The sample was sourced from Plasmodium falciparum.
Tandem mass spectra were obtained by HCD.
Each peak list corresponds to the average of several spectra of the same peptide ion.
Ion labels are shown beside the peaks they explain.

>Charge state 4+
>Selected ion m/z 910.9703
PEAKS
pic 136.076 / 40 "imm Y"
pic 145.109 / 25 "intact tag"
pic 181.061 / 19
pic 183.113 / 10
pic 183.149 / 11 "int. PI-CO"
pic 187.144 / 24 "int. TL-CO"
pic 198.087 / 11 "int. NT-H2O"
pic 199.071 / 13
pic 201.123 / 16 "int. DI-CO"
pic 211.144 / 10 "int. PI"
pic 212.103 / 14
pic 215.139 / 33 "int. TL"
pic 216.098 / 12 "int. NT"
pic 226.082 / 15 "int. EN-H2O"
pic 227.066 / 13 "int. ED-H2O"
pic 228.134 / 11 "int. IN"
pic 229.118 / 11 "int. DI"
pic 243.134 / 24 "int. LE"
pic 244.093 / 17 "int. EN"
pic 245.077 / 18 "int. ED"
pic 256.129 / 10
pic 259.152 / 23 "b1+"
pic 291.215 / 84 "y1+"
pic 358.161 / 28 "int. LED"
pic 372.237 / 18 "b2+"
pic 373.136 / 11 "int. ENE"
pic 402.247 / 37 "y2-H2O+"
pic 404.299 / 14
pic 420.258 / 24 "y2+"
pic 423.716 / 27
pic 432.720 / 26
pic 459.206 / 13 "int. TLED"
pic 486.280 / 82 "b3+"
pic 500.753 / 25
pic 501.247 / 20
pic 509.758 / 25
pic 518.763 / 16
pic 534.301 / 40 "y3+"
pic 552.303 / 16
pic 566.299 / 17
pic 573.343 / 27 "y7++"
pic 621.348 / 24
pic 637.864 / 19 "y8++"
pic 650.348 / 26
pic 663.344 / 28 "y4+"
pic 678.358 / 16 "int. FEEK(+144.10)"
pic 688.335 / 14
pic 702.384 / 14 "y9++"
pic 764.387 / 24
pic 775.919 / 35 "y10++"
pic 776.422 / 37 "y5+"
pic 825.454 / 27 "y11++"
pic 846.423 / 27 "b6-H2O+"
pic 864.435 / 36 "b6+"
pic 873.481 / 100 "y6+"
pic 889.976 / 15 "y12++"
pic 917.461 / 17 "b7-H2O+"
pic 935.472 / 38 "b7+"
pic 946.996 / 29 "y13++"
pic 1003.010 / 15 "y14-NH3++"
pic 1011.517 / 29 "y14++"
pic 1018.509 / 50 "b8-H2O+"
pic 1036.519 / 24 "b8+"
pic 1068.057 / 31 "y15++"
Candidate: (+144.10)-NINYNTATLEDIIENEVFEEK(+144.10)PIENEK(+144.10)
Probability correct: 99%
Monoisotopic mass: 3639.8521 Da | Explained intensity: 79% | Backbone bonds with an ion: 21 of 26